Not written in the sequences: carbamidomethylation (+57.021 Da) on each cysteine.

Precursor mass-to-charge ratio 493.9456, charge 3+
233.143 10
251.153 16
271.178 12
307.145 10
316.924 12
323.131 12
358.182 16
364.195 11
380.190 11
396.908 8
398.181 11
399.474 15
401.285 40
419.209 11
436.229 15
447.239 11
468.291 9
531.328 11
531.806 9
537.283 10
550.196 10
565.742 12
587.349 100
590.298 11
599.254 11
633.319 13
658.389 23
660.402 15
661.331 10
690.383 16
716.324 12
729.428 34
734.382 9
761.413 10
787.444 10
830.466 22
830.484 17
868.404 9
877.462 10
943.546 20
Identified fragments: 401.285 = y3 +ILR; 587.349 = y5 +GE; 658.389 = y6 +A; 729.428 = y7 +A; 830.466 = y8 +T; 943.546 = y9 +L; 537.283 = b5; 447.239 = b9 2+; 271.178 = y2-NH3; 531.806 = y10-H2O 2+; 734.382 = b7-NH3; 436.229 = internal-NALH
Ranked matches:
1. TNALHLTAAGEILR (0.90)
Modifications: none
Chemical formula: C64H110N20O20
Monoisotopic mass: 1478.8205 Da
Mass error: -3.7 ppm
Matched intensity: 48%
Bond coverage: 6 of 13
Observed mass: 1478.815 Da
Residues whose order the peaks leave open: T1-H5, G10-E11, I12-R14

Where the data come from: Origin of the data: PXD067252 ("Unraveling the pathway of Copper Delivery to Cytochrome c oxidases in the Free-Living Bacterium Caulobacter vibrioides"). Organism(s): Caulobacter vibrioides NA1000. Sample details: strain: NA1000; material: whole cells. Enzymatic digestion was performed using trypsin. Instrument of acquisition: timsTOF Pro.